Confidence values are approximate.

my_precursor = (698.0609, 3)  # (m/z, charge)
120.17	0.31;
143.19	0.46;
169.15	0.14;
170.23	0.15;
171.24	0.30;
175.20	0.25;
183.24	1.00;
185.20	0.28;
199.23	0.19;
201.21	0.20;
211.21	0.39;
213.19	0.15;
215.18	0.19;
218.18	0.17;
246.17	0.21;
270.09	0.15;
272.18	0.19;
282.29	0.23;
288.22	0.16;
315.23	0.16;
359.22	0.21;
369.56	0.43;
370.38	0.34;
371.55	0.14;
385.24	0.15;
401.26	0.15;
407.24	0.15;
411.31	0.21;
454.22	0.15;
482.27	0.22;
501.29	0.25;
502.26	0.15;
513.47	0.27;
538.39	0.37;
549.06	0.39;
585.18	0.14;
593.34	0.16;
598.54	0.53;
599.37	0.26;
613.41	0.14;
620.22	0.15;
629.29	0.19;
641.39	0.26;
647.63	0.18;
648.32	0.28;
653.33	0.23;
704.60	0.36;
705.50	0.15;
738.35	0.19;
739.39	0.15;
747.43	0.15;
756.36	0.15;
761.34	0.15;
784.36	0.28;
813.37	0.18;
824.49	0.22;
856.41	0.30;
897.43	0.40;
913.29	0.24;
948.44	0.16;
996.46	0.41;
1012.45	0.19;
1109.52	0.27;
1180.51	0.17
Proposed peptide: AVPIAEAM(+15.99)LAIVLMDHLLR
Estimated confidence: near certain, 99%
Mods: oxidation on M8; Theoretical neutral mass: 2091.1584 Da; Order not shown by the fragments: A1-V2, A5-E6, A7-M8
Annotation:
  143.19 a2
  171.24 b2
  175.20 y1
  201.21 y3++
  270.09 y2-H2O or y4++
  288.22 y2
  401.26 y3
  538.39 y4
  549.06 b11++
  598.54 b12++
  647.63 y11++
  653.33 y5
  756.36 y13++
  784.36 y6
  856.41 y15++
  897.43 y7
  913.29 y16++
  996.46 y8
  1109.52 y9
  1180.51 y10

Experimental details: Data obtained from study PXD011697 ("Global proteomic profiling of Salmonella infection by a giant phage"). Sample species: Salmonella phage SPN3US. The sample: material: cells; medium: M9CA medium with glucose. Protein cleavage by trypsin. Acquired on Orbitrap Fusion Lumos. Fragment tolerance: 0.5 m/z.